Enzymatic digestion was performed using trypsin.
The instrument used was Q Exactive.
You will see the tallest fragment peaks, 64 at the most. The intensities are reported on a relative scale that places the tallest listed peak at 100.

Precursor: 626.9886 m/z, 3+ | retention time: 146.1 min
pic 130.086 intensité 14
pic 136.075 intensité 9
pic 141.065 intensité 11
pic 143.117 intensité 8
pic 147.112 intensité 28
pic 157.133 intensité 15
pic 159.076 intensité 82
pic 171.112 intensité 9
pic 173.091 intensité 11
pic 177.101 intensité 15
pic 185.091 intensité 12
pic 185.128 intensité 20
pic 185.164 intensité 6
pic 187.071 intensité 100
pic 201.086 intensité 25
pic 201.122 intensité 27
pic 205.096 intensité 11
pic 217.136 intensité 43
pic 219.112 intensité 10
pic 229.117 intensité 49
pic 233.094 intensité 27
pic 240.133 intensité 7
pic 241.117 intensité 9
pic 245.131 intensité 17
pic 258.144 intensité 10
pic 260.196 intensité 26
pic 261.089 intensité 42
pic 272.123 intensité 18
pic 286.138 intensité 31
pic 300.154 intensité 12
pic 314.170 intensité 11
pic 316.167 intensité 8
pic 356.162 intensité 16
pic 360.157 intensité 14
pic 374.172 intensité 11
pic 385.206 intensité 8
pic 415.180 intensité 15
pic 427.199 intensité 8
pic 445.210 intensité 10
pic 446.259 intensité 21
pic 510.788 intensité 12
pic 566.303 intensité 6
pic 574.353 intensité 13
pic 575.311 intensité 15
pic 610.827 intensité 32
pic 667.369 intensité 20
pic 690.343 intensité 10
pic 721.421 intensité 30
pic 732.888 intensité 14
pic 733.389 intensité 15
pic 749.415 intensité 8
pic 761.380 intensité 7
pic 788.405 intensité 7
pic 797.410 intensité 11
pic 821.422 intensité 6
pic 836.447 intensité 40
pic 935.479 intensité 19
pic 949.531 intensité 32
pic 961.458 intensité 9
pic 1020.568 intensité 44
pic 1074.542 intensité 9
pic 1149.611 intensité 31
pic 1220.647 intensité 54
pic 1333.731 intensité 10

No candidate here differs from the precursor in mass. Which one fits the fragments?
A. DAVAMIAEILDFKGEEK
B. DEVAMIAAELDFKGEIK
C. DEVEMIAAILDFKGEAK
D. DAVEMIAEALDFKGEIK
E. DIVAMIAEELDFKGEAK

Answer D: DAVEMIAEALDFKGEIK. Matched ions (b and y): 4 for A, 15 for B, 3 for C, 20 for D and 2 for E.

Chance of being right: 0.99
Fragment ions:
| m/z | ion |
|---|---|
| 130.086 | y1-NH3 |
| 143.117 | internal AV-CO |
| 147.112 | y1 |
| 157.133 | internal IA-CO |
| 159.076 | a2 |
| 171.112 | internal AV |
| 173.091 | internal AE-CO |
| 185.128 | internal IA |
| 187.071 | b2 |
| 201.086 | internal AE |
| 201.122 | internal VE-CO |
| 217.136 | internal MI-CO |
| 229.117 | internal VE |
| 233.094 | internal EM-CO |
| 245.131 | internal MI |
| 258.144 | a3 |
| 260.196 | y2 |
| 261.089 | internal EM |
| 272.123 | internal AEA |
| 286.138 | b3 |
| 300.154 | internal AVE |
| 314.170 | internal IAE |
| 316.167 | internal MIA |
| 356.162 | internal EMI-H2O |
| 360.157 | internal VEM |
| 374.172 | internal EMI |
| 385.206 | internal IAEA |
| 415.180 | b4 |
| 445.210 | internal EMIA |
| 446.259 | y4 |
| 510.788 | y9++ |
| 566.303 | y10-H2O++ |
| 574.353 | y5 |
| 575.311 | y10++ |
| 610.827 | y11++ |
| 667.369 | y12++ |
| 721.421 | y6 |
| 732.888 | y13++ |
| 733.389 | y13++ isotope |
| 788.405 | y14-H2O++ |
| 797.410 | y14++ |
| 836.447 | y7 |
| 949.531 | y8 |
| 1020.568 | y9 |
| 1149.611 | y10 |
| 1220.647 | y11 |
| 1333.731 | y12 |